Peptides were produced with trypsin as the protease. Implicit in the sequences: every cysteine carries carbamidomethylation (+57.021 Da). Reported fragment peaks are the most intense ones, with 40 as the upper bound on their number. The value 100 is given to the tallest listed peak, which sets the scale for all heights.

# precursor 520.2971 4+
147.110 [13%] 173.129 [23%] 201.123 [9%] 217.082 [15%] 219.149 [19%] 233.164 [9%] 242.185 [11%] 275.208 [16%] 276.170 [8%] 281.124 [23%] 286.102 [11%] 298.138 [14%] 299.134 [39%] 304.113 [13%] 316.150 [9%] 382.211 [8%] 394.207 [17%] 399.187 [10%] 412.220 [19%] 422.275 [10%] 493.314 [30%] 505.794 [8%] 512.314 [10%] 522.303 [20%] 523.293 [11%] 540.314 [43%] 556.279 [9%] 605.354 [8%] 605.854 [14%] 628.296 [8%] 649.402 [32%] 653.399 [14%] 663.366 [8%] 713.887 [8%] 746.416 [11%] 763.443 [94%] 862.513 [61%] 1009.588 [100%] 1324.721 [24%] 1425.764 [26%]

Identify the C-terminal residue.
K, lysine.

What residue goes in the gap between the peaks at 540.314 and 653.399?
For a gap of 113.085, the match is leucine or isoleucine (L/I), with residue mass 113.084.

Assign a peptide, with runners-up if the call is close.
KIPGGSLTDSLFVNGVAFKK (confidence 99%)

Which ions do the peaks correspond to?
| m/z | ion |
|---|---|
| 173.129 | SL-CO internal |
| 201.123 | SL internal |
| 217.082 | TD internal |
| 242.185 | b2 |
| 275.208 | y2 |
| 276.170 | FK internal |
| 286.102 | TDS-H2O internal |
| 298.138 | DSL-H2O internal |
| 299.134 | PGGS internal |
| 304.113 | TDS internal |
| 316.150 | DSL internal |
| 412.220 | PGGSL internal |
| 422.275 | y3 |
| 493.314 | y4 |
| 522.303 | b6-H2O |
| 523.293 | b6-NH3 |
| 540.314 | b6 |
| 605.354 | y11 2+ |
| 649.402 | y6 |
| 653.399 | b7 |
| 746.416 | y7-NH3 |
| 763.443 | y7 |
| 862.513 | y8 |
| 1009.588 | y9 |
| 1324.721 | y12 |
| 1425.764 | y13 |

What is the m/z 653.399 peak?
The ion b7 gives the peak at m/z 653.399; it corresponds to the first 7 residues (KIPGGSL), charge 1+.

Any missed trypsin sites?
2 missed, following K1 and K19.

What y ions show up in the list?
y2, y3, y4, y6, y7, y8, y9, y11, y12 and y13.